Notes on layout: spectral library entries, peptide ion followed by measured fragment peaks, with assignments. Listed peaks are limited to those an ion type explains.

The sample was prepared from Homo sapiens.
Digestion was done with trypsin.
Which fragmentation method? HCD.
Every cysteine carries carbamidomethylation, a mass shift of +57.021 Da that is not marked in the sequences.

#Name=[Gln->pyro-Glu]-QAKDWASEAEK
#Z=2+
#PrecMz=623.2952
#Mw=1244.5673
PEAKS
129.10|100 [y1-H2O]
426.20|24 [b4]
147.11|22 [y1]
634.31|21 [y6]
130.09|17 [y1-NH3]
820.39|15 [y7]
563.27|13 [y5]
102.06|13 [imm. E]
935.40|13 [y8]
258.14|11 [y2-H2O]
347.19|10 [y3]
155.08|8 [a2]
101.07|7 [imm. Q]
159.09|5 [imm. W]
276.16|5 [y2]
408.19|4 [b4-H2O]
683.31|3 [b6]
359.16|3 [ASEA internal]
665.30|2 [b6-H2O]
Posterior probability: 0.99

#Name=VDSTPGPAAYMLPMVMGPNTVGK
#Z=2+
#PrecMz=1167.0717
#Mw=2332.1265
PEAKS
1130.57|100 [y11]
672.37|36 [y7]
394.21|36 [PGPAA internal]
965.98|30 [y19(2+)]
323.17|29 [PGPA internal]
803.41|29 [y8]
557.27|26 [y11-NH3(2+)]
1243.65|26 [y12]
1374.69|23 [y13]
1537.76|19 [y14]
615.34|13 [y6]
215.10|11 [b2]
204.13|10 [y2]
385.17|10 [b4-H2O]
902.47|10 [y9]
284.13|8 [b3-H2O]
647.32|7 [PAAYML internal]
252.13|6 [PGP internal]
303.20|6 [y3]
169.10|6 [PA internal]
155.08|5 [PG internal]
302.13|5 [b3]
534.24|4 [PAAYM internal]
240.13|4 [PAA internal]
1113.55|4 [y11-NH3]
187.11|4 [a2]
Posterior probability: 0.99

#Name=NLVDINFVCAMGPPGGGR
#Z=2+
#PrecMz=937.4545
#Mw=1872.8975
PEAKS
959.42|100 [y10]
200.14|89 [a2]
597.31|89 [y7]
228.13|87 [b2]
331.14|69 [VCA internal]
540.29|67 [y6]
1058.49|65 [y11]
1319.60|64 [y13]
327.20|53 [b3]
442.23|44 [b4]
1205.56|44 [y12]
799.39|41 [y9]
133.04|37 [imm. C(cam)]
728.35|35 [y8]
1547.70|33 [y15]
175.12|28 [y1]
816.43|28 [b7]
343.16|13 [DIN internal]
580.28|10 [y7-NH3]
1646.76|10 [y16]
523.26|8 [y6-NH3]
424.22|8 [b4-H2O]
462.18|7 [VCAM internal]
Posterior probability: 0.99